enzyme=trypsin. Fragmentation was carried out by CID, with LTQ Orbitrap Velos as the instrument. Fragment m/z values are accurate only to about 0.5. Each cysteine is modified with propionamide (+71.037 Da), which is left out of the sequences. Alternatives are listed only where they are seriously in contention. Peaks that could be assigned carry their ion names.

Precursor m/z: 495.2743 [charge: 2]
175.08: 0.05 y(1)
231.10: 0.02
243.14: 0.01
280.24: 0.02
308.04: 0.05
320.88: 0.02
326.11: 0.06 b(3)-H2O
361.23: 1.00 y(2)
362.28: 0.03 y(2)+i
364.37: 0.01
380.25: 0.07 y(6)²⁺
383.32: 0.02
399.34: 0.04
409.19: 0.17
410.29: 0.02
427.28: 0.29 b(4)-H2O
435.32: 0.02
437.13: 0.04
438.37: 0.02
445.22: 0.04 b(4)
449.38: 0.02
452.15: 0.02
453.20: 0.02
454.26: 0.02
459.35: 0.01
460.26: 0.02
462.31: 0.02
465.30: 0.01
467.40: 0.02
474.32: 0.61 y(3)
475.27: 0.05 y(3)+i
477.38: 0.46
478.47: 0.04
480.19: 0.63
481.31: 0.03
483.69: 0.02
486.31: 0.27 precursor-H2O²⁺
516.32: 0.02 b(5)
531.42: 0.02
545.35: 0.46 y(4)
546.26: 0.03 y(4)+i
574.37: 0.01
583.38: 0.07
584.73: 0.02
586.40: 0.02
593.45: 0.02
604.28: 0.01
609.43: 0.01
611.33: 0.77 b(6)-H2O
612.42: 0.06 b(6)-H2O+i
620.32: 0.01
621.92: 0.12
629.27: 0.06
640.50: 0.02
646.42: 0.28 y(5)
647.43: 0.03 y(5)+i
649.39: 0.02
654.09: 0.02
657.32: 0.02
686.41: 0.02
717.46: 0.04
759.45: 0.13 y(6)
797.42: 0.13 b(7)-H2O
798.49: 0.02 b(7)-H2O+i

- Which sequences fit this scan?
  ETLTAIWR
Probability: 99%

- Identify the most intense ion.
  Peak at m/z 361.23, assigned y(2): the last 2 residues (WR), charge 1+.

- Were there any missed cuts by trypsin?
  None were missed.

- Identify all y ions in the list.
  y1, y2, y3, y4, y5 and y6.